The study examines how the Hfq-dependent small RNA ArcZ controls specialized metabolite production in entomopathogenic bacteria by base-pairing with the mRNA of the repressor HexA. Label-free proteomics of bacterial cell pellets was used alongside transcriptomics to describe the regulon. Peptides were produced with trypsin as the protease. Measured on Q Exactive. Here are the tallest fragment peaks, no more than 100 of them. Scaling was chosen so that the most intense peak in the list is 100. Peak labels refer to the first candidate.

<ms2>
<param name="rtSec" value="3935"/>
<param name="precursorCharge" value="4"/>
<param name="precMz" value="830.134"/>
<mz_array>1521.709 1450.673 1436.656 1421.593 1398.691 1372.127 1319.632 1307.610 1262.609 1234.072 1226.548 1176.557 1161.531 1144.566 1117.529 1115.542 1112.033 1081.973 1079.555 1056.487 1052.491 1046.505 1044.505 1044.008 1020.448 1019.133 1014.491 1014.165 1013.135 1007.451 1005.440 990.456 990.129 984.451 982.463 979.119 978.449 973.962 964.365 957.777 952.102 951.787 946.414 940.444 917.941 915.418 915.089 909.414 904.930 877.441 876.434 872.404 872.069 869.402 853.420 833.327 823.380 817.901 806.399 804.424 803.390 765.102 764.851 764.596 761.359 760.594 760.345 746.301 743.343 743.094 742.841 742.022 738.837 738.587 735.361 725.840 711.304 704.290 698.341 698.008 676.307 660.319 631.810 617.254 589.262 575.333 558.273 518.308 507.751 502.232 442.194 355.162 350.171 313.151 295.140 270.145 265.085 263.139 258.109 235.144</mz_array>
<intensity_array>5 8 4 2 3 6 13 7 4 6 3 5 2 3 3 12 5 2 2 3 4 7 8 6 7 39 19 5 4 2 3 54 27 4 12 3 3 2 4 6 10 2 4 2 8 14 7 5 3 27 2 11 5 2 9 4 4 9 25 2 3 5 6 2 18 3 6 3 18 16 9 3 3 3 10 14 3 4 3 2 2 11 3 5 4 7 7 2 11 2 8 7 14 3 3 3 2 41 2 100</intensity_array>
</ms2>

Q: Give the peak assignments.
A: 235.14 = a2, 258.11 = int QE, 263.14 = b2, 295.14 = int SPQ-18, 313.15 = int SPQ, 350.17 = b3, 355.16 = int PQE, 442.19 = int SPQE, 502.23 = int PQEF, 507.75 = y9(2+), 518.31 = y4, 558.27 = y10(2+), 575.33 = y5, 617.25 = int PQEFD, 631.81 = y11(2+), 660.32 = y12(2+), 698.01 = y19(3+), 698.34 = y19(3+) 13C, 725.84 = y13(2+), 735.36 = y6, 742.84 = y26(4+), 743.09 = y26(4+) 13C, 743.34 = y26(4+) 13C2, 746.30 = int PQEFDE, 761.36 = y14(2+), 764.60 = y27(4+), 764.85 = y27(4+) 13C, 765.10 = y27(4+) 13C2, 806.40 = y7, 817.90 = y15(2+), 853.42 = y16(2+), 872.07 = y23(3+), 872.40 = y23(3+) 13C, 877.44 = y8, 917.94 = y17(2+), 957.78 = y25(3+), 982.46 = y18(2+), 990.13 = y26(3+), 990.46 = y26(3+) 13C, 1014.49 = y9, 1019.13 = y27(3+), 1046.51 = y19(2+), 1112.03 = y20(2+), 1115.54 = y10, 1176.56 = y21(2+), 1234.07 = y22(2+), 1262.61 = y11, 1307.61 = y23(2+), 1319.63 = y12, 1450.67 = y13, 1521.71 = y14

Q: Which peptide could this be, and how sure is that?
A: YVSPQEFDEMKEEALAMGFTHAAC[+57.0215]GPFVR
Confidence in the match: 0.99